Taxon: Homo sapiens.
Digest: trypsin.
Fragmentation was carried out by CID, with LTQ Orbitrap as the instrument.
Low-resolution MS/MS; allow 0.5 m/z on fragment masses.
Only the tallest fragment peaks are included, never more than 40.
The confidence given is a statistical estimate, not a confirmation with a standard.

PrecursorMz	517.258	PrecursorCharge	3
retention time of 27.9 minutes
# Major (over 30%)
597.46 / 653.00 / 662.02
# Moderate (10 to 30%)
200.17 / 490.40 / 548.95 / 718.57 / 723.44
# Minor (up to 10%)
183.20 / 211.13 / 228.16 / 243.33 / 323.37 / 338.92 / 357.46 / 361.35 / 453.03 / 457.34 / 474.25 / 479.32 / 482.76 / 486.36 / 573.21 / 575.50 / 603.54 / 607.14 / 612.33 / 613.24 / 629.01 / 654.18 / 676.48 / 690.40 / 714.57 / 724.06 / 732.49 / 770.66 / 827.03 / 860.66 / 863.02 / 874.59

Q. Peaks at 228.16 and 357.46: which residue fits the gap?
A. The two peaks differ by 129.30; this matches glutamate (E), residue mass 129.04.

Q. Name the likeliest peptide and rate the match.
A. NLEPHVQEIEVSR
Certainty: 99%

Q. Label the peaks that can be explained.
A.
  361.35 y3
  490.40 y4
  603.54 y5
  732.49 y6
  860.66 y7
  548.95 y9^2
  597.46 y10^2
  662.02 y11^2
  718.57 y12^2
  228.16 b2
  357.46 b3
  690.40 b6
  653.00 y11-H2O^2
  200.17 a2